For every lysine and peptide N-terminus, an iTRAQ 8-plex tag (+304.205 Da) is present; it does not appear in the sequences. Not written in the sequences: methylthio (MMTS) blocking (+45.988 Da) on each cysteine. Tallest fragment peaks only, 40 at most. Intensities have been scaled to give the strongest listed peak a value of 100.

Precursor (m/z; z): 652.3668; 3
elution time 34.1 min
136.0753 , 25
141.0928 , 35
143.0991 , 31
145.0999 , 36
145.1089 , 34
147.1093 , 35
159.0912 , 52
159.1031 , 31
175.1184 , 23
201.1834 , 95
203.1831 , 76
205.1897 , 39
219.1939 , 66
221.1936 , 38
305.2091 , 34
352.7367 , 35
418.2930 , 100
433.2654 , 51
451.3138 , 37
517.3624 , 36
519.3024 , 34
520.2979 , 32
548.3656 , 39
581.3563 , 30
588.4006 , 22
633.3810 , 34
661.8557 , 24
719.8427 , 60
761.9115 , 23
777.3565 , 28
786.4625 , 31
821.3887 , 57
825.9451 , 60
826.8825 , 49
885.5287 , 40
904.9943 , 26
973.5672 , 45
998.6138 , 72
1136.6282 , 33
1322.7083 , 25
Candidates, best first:
* QSIWYGPDRPK	near certain, 99%
Modifications: only the fixed ones; Matched intensity: 29%; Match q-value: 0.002; Neutral mass: 1954.079 Da; Order not shown by the fragments: G6-D8
Peak assignments:
- 159.0912: imm W
- 433.2654: b1
- 973.5672: y6
- 548.3656: y2
- 451.3138: y1
- 352.7367: y3++
- 305.2091: intact tag
- 633.3810: b3
- 1136.6282: y7
- 520.2979: b2
- 136.0753: imm Y
- 1322.7083: y8
- 661.8557: y8++
- 761.9115: y10++

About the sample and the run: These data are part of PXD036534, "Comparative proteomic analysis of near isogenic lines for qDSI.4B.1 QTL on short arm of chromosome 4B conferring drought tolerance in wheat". Sample organism: Triticum aestivum. The sample: strain: near-isogenic line pair qDSI.4B.1-8; material: flag leaf; time: 7 days after anthesis; fraction: 8. Proteins were subjected to digestion with trypsin. The experiment used Q Exactive HF as its mass spectrometer.